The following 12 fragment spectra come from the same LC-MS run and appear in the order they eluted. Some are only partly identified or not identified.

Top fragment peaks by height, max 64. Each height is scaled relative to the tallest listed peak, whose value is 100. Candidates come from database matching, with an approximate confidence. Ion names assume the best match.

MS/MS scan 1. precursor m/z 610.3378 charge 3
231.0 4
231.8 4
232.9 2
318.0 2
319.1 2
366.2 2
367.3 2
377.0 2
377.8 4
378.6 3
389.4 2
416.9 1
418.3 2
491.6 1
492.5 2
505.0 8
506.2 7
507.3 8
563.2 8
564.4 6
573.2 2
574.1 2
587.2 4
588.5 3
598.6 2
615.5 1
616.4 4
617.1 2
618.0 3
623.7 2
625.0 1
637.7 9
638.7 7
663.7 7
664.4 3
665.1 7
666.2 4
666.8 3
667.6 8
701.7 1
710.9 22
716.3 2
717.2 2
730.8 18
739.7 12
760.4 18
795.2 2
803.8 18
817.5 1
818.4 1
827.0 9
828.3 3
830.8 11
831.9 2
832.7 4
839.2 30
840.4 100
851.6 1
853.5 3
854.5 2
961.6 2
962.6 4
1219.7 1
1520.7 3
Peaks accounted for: none
Best candidate: not identified
Neutral mass: 1827.992 Da

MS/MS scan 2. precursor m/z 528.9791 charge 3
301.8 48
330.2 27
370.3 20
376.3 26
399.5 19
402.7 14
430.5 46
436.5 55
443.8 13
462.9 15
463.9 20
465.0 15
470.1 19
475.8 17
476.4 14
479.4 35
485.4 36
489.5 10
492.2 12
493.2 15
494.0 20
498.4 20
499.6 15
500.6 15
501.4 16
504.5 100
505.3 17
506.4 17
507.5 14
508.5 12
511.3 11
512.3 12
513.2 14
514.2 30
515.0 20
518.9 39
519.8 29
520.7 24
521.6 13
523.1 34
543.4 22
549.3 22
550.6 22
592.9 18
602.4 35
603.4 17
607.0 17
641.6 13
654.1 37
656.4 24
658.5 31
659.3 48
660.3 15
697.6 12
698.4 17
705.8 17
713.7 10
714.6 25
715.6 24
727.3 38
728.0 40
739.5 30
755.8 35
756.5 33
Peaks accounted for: none
Best candidate: no reliable match
Neutral mass: 1583.915 Da

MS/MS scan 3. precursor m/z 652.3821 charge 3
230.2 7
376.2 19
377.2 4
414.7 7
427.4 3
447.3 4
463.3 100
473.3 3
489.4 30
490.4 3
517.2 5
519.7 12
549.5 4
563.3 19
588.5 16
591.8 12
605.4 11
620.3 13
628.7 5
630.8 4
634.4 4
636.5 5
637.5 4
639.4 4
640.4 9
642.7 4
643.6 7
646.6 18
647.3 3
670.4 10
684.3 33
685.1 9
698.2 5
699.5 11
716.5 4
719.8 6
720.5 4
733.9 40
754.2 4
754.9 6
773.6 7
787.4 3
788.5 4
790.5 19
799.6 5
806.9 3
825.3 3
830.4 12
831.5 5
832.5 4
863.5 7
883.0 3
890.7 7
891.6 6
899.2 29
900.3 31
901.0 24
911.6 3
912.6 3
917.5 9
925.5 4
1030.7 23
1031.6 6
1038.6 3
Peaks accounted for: none
Best candidate: unidentified
Neutral mass: 1954.124 Da

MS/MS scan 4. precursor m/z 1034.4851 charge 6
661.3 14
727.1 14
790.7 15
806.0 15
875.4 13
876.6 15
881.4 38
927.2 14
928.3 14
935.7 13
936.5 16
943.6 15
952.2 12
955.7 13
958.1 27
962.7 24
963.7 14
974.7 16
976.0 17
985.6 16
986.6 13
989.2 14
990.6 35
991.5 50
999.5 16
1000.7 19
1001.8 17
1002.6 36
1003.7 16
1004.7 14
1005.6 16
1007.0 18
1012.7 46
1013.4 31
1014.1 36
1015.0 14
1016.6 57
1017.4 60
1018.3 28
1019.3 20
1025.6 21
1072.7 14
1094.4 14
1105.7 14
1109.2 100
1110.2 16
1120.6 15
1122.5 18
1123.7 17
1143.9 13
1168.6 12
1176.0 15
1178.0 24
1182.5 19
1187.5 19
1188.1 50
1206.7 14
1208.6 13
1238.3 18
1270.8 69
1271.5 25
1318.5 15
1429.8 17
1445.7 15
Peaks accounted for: none
Best candidate: unassigned
Neutral mass: 6200.867 Da

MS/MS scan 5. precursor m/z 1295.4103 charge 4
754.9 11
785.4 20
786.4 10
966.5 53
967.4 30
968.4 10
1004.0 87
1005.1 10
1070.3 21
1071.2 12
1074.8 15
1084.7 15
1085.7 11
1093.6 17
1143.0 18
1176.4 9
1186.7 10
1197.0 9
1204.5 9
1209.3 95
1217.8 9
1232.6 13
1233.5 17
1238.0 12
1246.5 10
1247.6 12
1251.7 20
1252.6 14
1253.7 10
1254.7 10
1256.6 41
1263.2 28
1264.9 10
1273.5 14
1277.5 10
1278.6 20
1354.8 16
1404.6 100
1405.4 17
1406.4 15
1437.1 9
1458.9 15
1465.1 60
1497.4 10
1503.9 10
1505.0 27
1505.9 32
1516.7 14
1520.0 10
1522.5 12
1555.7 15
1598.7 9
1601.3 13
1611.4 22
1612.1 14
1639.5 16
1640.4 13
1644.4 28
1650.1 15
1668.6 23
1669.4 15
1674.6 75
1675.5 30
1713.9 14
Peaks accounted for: none
Best candidate: no confident match
Neutral mass: 5177.612 Da

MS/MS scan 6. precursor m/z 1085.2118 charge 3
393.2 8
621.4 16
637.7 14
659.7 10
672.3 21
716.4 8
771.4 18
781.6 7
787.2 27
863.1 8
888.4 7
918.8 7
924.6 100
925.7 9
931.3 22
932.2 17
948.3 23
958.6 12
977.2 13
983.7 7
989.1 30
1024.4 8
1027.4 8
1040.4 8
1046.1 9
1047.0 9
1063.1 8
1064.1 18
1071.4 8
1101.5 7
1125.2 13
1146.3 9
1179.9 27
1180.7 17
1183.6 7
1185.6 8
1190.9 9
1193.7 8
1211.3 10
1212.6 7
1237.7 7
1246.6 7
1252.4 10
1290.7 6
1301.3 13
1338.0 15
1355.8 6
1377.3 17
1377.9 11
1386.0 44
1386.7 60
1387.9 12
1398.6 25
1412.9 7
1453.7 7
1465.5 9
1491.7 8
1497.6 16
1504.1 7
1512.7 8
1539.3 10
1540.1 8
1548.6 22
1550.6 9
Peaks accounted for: none
Best candidate: unassigned
Neutral mass: 3252.614 Da

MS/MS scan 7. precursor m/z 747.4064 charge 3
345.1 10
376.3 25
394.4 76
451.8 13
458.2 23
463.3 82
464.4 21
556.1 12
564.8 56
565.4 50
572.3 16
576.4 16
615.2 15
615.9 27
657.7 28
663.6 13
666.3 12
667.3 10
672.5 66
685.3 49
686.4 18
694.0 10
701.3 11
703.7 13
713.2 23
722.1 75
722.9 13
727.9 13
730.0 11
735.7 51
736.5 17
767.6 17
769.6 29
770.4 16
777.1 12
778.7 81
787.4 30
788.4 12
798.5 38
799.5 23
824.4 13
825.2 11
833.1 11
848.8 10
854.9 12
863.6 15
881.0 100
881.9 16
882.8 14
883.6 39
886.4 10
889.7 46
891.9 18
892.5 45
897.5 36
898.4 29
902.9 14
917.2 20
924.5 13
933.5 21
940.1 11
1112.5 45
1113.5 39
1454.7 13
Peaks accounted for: none
Best candidate: unknown
Neutral mass: 2239.197 Da

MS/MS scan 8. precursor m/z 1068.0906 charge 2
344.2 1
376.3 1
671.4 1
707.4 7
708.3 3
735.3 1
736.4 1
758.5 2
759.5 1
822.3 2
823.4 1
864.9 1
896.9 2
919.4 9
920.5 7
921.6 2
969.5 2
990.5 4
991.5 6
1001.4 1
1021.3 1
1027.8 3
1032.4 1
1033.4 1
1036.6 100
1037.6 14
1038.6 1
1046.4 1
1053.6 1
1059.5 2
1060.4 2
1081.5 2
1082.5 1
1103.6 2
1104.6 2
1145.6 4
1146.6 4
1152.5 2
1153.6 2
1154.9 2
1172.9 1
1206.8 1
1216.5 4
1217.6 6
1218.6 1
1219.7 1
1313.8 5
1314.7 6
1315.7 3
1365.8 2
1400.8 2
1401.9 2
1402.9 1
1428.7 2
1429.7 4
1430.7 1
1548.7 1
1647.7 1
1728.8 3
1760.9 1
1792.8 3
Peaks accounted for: 707.4 is y4; 990.5 is y7 +APD; 1103.6 is y8 +L; 1400.8 is y11 +SPL; 1145.6 is b8; 1216.5 is b9 +A; 1428.7 is b11 +PD; 919.4 is b6 or y6; 708.3 is y4+i; 1104.6 is y8+i
Best candidate: [TMT6plex]-NPFM[Oxidation]SPLLAPDSMLK[TMT6plex]
Certainty: 0.90
Formula: C91[13C]8H161N19[15N]2O26S2
Bonds covered: 5 of 14
From protein: Hormone-sensitive lipase (Lipe, P54310)
Protein's organism: Mus musculus
Neutral mass: 2134.167 Da

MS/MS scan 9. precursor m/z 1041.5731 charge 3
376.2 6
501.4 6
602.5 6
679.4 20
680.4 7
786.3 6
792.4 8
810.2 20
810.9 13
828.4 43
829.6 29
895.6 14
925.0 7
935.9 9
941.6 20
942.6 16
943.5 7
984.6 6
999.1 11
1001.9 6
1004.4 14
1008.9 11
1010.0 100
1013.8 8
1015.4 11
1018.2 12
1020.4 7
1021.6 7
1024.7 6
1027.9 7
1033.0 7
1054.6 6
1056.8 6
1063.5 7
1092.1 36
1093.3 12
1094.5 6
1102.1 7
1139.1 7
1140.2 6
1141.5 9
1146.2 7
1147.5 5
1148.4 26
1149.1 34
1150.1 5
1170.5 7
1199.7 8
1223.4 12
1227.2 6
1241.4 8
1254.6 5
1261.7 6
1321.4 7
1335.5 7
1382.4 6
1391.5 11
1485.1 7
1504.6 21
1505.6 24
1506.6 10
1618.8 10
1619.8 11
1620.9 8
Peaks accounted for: 376.2 is y1 +K[TMT6plex]; 602.5 is y3 +LL; 828.4 is y5 +PE; 941.6 is y6 +L; 1054.6 is y7 +L; 1618.8 is y12; 810.2 is y12(2+); 679.4 is b4; 1391.5 is b11; 1504.6 is b12 +I; 1148.4 is b19(2+); 1015.4 is b7-H2O; 792.4 is b13-H2O(2+); 1139.1 is b19-H2O(2+); 680.4 is b4+i; 829.6 is y5+i; 1505.6 is b12+i; 1619.8 is y12+i
Best candidate: [TMT6plex]-NAYTPQEIMGGIPNSEHLLPELLK[TMT6plex]
Certainty: 0.90
Formula: C135[13C]8H230N32[15N]2O41S
Bonds covered: 8 of 23
From protein: N-acetylgalactosamine-6-sulfatase (Galns, Q571E4)
Protein's organism: Mus musculus
Neutral mass: 3121.697 Da

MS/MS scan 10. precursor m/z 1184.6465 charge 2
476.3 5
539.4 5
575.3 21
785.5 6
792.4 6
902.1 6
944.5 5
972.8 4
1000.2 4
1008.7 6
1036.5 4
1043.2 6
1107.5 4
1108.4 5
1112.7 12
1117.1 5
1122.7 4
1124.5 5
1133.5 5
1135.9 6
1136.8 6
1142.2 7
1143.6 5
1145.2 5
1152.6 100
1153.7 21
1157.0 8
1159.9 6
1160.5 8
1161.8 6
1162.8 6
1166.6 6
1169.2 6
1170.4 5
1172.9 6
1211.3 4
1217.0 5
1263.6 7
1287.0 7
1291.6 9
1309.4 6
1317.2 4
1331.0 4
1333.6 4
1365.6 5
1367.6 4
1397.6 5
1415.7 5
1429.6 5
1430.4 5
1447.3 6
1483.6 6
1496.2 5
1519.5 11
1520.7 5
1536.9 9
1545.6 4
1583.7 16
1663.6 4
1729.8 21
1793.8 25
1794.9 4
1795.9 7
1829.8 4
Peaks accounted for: 539.4 is y2 +YK[TMT6plex]; 1429.6 is y9; 1583.7 is y11 +PG; 792.4 is y11(2+); 1793.8 is y13 +PL; 476.3 is b2 +[TMT6plex]-VF; 575.3 is b3 +V; 785.5 is b5 +PL; 1829.8 is b14; 1124.5 is y6-H2O; 1008.7 is b8-H2O; 1430.4 is y9+i; 1794.9 is y13+i
Best candidate: [TMT6plex]-VFVPLPGSTVM[Oxidation]LC[Nethylmaleimide]DYK[TMT6plex]
Certainty: 0.90
Formula: C104[13C]8H176N20[15N]2O29S2
Bonds covered: 5 of 15
From protein: Protein odr-4 homolog (Odr4, Q4PJX1)
Protein's organism: Mus musculus
Neutral mass: 2367.278 Da

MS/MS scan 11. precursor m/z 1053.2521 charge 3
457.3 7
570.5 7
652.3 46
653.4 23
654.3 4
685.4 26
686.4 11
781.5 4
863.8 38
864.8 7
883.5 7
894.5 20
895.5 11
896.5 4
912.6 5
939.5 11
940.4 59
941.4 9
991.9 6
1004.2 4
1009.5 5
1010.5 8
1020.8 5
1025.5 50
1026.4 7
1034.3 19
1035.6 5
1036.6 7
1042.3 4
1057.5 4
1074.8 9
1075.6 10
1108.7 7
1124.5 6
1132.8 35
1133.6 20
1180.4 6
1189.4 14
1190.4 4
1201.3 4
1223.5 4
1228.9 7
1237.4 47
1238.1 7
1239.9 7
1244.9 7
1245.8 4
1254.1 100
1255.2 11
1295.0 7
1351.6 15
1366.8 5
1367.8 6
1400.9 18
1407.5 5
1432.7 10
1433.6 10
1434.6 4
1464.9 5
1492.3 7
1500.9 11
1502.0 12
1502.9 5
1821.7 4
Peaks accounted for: 652.3 is y6; 781.5 is y7 +E; 894.5 is y8 +L; 1009.5 is y9 +D; 1366.8 is y10 +K[TMT6plex]; 863.8 is y13(2+) +VFL; 1237.4 is y20(2+); 1295.0 is y21(2+) +D; 1351.6 is y22(2+) +L; 1400.9 is y23(2+) +V; 457.3 is b2 +[TMT6plex]-QV; 570.5 is b3 +L; 685.4 is b4 +D; 1057.5 is b8; 1432.7 is b11 +PYD; 1074.8 is b15(2+); 1132.8 is b16(2+) +D; 1189.4 is b17(2+) +L; 1254.1 is b18(2+) +E; 1407.5 is b21(2+) +PPI; 1492.3 is b23(2+) +VA; 653.4 is y6+i; 686.4 is b4+i; 895.5 is y8+i; 1433.6 is b11+i
Best candidate: [TMT6plex]-QVLDGNSNPYDVFLK[TMT6plex]DLEPPIVAR
Certainty: 0.99
Formula: C138[13C]8H231N33[15N]2O42
Bonds covered: 13 of 23
From protein: Discoidin domain-containing receptor 2 (Ddr2, Q62371)
Protein's organism: Mus musculus
Neutral mass: 3156.734 Da

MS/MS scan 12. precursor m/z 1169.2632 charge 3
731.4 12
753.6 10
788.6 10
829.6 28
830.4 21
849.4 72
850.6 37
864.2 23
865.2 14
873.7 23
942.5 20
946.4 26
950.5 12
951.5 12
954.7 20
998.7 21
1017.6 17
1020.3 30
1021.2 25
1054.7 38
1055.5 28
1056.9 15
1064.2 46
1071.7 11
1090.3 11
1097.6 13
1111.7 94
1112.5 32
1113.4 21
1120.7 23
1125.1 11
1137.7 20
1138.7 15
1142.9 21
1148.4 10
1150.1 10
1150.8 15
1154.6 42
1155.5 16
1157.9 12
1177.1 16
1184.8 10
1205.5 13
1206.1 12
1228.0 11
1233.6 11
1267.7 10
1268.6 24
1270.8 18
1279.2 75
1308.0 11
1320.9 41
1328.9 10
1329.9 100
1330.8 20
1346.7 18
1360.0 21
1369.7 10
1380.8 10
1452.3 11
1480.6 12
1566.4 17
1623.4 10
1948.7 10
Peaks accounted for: 849.4 is y6; 950.5 is y7 +T; 1097.6 is y8 +M[Oxidation]; 1154.6 is y9 +G; 1267.7 is y10 +L; 1380.8 is y11 +I; 829.6 is b13(2+); 954.7 is b15(2+) +SY; 1020.3 is b16(2+) +M; 1205.5 is b20(2+); 1054.7 is b17-H2O(2+); 850.6 is y6+i; 1155.5 is y9+i
Best candidate: [TMT6plex]-GVFHGIENFINEASYMSILGM[Oxidation]TPGFGDK[TMT6plex]
Certainty: 0.90
Formula: C153[13C]8H243N35[15N]2O46S2
Bonds covered: 9 of 27
From protein: Glutamate dehydrogenase 1, mitochondrial (Glud1, P26443)
Protein's organism: Mus musculus
Neutral mass: 3504.768 Da

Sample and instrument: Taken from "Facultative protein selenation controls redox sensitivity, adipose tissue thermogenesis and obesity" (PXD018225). Sample: Mus musculus. Proteolytic enzyme: trypsin. MS2 spectra: CID, acquired on LTQ Orbitrap Velos. Low-resolution MS/MS; allow 0.5 m/z on fragment masses.